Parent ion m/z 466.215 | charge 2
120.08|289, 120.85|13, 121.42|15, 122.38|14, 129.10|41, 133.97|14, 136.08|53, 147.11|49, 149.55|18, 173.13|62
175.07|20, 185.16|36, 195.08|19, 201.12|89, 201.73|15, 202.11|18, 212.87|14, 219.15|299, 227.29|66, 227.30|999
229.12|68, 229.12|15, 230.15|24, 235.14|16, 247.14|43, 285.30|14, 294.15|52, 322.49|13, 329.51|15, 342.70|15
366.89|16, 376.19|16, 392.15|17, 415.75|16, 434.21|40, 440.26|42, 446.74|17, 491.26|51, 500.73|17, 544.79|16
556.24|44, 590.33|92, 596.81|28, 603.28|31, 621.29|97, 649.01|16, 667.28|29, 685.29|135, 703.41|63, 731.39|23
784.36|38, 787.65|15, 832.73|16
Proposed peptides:
#1 FVEFDM[Oxidation]K, 0.99
PTMs: oxidation on M6 | Chemical formula: C43H62N8O13S | Theoretical neutral mass: 930.4157 Da | Share of listed intensity explained: 36% | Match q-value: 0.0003 | Measured neutral mass: 930.415 Da
What each peak is:
120.08|289 [immonium F], 120.85|13 [n/a], 121.42|15 [n/a], 122.38|14 [n/a], 129.10|41 [y1-18], 133.97|14 [n/a], 136.08|53 [n/a], 147.11|49 [y1], 149.55|18 [n/a], 173.13|62 [n/a]
175.07|20 [n/a], 185.16|36 [n/a], 195.08|19 [n/a], 201.12|89 [n/a], 201.73|15 [n/a], 202.11|18 [n/a], 212.87|14 [n/a], 219.15|299 [a2], 227.29|66 [n/a], 227.30|999 [n/a]
229.12|68 [n/a], 229.12|15 [n/a], 230.15|24 [y2-64], 235.14|16 [n/a], 247.14|43 [b2], 285.30|14 [n/a], 294.15|52 [y2], 322.49|13 [n/a], 329.51|15 [n/a], 342.70|15 [n/a]
366.89|16 [n/a], 376.19|16 [b3], 392.15|17 [y3-17], 415.75|16 [n/a], 434.21|40 [n/a], 440.26|42 [n/a], 446.74|17 [n/a], 491.26|51 [n/a], 500.73|17 [n/a], 544.79|16 [n/a]
556.24|44 [y4], 590.33|92 [n/a], 596.81|28 [n/a], 603.28|31 [n/a], 621.29|97 [y5-64], 649.01|16 [n/a], 667.28|29 [y5-18], 685.29|135 [y5], 703.41|63 [n/a], 731.39|23 [n/a]
784.36|38 [y6], 787.65|15 [n/a], 832.73|16 [n/a]

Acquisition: The biological material was derived from Homo sapiens. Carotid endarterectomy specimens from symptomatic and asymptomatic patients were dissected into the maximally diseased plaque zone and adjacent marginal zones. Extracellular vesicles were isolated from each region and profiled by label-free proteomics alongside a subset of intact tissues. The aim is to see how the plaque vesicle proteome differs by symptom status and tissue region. The protease here was trypsin. Recorded with HCD fragmentation (instrument: Orbitrap Exploris 480).